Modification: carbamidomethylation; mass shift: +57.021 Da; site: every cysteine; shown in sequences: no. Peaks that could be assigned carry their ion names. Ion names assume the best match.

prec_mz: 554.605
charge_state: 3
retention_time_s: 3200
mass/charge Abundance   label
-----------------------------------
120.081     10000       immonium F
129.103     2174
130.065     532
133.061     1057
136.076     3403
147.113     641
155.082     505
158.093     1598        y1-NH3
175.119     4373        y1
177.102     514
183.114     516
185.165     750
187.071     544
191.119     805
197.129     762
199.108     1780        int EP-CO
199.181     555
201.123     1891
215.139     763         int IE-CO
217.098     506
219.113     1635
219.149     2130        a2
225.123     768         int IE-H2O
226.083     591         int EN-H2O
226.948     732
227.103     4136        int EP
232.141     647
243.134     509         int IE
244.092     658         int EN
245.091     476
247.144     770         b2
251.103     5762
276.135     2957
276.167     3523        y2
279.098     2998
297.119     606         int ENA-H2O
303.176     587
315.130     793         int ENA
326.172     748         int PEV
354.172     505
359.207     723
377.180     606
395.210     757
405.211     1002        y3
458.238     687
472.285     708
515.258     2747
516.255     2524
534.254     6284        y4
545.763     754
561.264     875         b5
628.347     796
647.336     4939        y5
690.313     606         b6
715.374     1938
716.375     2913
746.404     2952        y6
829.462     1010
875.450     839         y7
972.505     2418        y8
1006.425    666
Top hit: FVENAEPEVIEETR
ID confidence: 0.99
Calculated monoisotopic mass: 1660.7944 Da | Matched intensity: 53% | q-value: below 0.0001 | Measured neutral mass: 1660.793 Da

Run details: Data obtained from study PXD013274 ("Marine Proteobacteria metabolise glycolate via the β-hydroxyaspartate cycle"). The sample under study is from Paracoccus denitrificans PD1222. The sample: strain: PD1222; material: cells; time: mid-exponential phase; extract: SDS lysate, tryptic peptides (SP3). Protease: trypsin. The spectra were recorded on Q Exactive.